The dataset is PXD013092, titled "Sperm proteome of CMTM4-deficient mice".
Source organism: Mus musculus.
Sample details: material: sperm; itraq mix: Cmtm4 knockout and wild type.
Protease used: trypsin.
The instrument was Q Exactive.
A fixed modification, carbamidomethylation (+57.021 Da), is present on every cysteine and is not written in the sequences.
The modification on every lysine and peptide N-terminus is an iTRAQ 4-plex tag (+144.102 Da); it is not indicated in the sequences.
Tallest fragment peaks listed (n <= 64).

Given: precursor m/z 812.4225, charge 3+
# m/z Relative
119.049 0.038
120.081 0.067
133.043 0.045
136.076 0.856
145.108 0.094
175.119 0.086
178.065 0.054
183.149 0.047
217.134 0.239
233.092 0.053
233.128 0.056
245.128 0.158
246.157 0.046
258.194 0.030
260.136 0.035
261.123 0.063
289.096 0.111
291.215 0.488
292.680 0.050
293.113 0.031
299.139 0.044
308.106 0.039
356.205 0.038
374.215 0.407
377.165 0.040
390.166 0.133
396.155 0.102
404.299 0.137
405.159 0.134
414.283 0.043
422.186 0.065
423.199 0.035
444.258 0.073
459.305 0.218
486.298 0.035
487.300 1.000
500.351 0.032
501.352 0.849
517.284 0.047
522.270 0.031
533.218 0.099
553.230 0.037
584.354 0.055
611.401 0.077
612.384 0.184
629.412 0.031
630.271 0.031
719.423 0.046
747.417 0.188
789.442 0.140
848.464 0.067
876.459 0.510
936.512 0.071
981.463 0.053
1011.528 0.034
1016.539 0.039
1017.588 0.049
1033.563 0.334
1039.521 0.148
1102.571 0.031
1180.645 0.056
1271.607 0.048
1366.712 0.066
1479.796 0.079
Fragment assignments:
| m/z | ion |
|---|---|
| 291.215 | y1 +K |
| 404.299 | y2 +I |
| 501.352 | y3 +P |
| 629.412 | y4 +Q |
| 789.442 | y5 +C |
| 936.512 | y6 +F |
| 1033.563 | y7 +P |
| 517.284 | y7++ |
| 246.157 | b1 +T |
| 374.215 | b2 +Q |
| 487.300 | b3 +L |
| 584.354 | b4 +P |
| 747.417 | b5 +Y |
| 876.459 | b6 +E |
| 1039.521 | b7 +Y |
| 611.401 | y4-H2O |
| 612.384 | y4-NH3 |
| 1016.539 | y7-NH3 |
| 356.205 | b2-H2O |
| 1271.607 | b9-H2O |
| 459.305 | a3 |
| 719.423 | a5 |
| 848.464 | a6 |
| 1011.528 | a7 |
| 217.134 | internal-PF-CO |
| 233.128 | internal-PY-CO |
| 245.128 | internal-PF |
| 261.123 | internal-PY |
| 289.096 | internal-CQ |
| 293.113 | internal-YE |
| 308.106 | internal-FC |
| 390.166 | internal-PYE |
| 405.159 | internal-PFC |
| 533.218 | internal-PFCQ |
| 553.230 | internal-PYEY |
| 630.271 | internal-PFCQP |
| 120.081 | Imm-F |
| 133.043 | Imm-C(cam) |
| 136.076 | Imm-Y |
| 145.108 | intact tag |
Best candidate: TQLPYEYYSLPFCQPIK
Probability correct: 0.99
Other contenders: -
Formula: C110[13C]6H171N23[15N]2O30S
Calculated mass: 2434.2486 Da
Explained intensity: 86%
From protein: Transmembrane 9 superfamily member 4 (Tm9sf4, Q8BH24)
Position in protein: 52-68
Protein's organism: Mus musculus
Measured neutral mass: 2434.246 Da